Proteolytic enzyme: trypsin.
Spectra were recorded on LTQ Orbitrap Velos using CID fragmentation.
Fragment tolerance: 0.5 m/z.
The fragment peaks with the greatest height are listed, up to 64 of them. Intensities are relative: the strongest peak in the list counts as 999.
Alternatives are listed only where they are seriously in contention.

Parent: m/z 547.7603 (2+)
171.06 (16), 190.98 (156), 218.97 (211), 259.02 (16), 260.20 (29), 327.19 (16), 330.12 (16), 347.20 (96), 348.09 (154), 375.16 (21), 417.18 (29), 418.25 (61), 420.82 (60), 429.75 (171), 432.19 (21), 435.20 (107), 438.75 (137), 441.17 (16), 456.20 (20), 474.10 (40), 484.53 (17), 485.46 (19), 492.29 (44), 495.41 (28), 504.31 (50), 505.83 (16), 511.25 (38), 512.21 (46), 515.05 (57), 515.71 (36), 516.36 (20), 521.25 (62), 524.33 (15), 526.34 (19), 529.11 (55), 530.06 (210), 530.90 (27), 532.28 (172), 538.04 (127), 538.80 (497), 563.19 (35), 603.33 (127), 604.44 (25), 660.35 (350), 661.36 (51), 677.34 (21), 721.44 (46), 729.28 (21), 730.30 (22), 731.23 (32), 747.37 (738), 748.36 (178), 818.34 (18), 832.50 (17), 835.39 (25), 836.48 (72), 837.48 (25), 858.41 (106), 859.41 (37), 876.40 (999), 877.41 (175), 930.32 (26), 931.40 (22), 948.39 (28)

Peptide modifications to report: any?
No, nothing to report.

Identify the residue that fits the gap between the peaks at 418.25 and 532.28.
A gap of 114.03 fits asparagine (N), residue mass 114.04.

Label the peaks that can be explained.
190.98 = a2 | 218.97 = b2 | 260.20 = y2 | 347.20 = y3 | 348.09 = b3 | 417.18 = b4-H2O | 418.25 = y4 | 429.75 = y9-H2O²⁺ | 435.20 = b4 | 438.75 = y9²⁺ | 474.10 = b5-H2O | 492.29 = b5 | 504.31 = y10²⁺ | 532.28 = y5 | 538.80 = prec-H2O²⁺ | 563.19 = b6 | 603.33 = y6 | 604.44 = y6 isotope | 660.35 = y7 | 661.36 = y7 isotope | 677.34 = b7 | 729.28 = y8-H2O | 731.23 = b8-NH3 | 747.37 = y8 | 835.39 = b9 | 858.41 = y9-H2O | 876.40 = y9 | 877.41 = y9 isotope | 930.32 = b10-H2O | 948.39 = b10

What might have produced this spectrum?
SMESGANASLK
Probability correct: 99%
Next best: none

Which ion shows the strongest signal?
For m/z 876.40, the assignment is y9: the last 9 residues (ESGANASLK), charge 1+.